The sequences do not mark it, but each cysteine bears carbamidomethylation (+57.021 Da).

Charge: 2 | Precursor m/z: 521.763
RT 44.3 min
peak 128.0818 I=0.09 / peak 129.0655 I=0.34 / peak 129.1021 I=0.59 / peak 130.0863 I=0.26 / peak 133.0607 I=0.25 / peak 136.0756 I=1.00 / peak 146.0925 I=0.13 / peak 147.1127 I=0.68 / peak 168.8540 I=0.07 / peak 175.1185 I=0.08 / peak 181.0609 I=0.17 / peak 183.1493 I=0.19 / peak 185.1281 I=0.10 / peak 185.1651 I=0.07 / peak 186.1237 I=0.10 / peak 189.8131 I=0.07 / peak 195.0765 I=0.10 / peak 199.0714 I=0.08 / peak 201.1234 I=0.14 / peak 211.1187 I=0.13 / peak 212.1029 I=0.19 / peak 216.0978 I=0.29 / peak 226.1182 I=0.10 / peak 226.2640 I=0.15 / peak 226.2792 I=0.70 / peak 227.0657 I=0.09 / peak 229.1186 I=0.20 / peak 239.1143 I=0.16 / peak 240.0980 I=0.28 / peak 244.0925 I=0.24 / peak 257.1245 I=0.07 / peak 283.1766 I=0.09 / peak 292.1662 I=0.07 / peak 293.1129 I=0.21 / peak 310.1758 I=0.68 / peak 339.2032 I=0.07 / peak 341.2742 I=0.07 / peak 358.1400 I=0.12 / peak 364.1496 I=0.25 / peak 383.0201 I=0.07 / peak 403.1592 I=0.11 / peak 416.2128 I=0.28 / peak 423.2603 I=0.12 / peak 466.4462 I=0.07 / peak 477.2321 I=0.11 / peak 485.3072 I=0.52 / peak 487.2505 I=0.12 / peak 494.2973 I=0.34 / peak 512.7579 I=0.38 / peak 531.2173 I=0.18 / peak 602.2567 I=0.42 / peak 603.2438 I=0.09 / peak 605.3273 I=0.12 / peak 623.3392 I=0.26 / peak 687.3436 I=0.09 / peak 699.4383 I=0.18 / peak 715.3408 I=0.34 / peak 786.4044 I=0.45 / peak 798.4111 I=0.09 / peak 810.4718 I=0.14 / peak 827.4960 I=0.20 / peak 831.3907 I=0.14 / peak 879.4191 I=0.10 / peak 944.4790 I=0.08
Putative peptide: QQYEALYK
Estimated confidence: 99%
Other contenders: nothing close
Modified residues: none | Monoisotopic mass: 1041.5131 Da | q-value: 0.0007 | Protein match: acetate--CoA ligase (CHLRE_01g055408v5, A8JCQ8) | Protein positions: 64-71 | Species: Chlamydomonas reinhardtii | Order not fixed by the main ion series: none
Annotated peaks: y1-H2O (129.1021), y1-NH3 (130.0863), imm. Y (136.0756), y1 (147.1127), AL internal (185.1281), b2-H2O (239.1143), b2-NH3 (240.0980), b2 (257.1245), y2-H2O (292.1662), YE internal (293.1129), y2 (310.1758), YEA internal (364.1496), b3-NH3 (403.1592), y3 (423.2603), YEAL internal (477.2321), y4 (494.2973), prec-H2O++ (512.7579), b4-H2O (531.2173), b5-H2O (602.2567), b5-NH3 (603.2438), y5-H2O (605.3273), y5 (623.3392), b6-H2O (715.3408), y6 (786.4044)

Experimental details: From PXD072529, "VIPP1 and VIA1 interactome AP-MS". Species listed for the study: Synechocystis sp. PCC 6803 and Chlamydomonas reinhardtii. Sample conditions: extract: co-immunoprecipitation eluate, in-gel trypsin digest. The proteins were cleaved with trypsin. Fragmentation by HCD.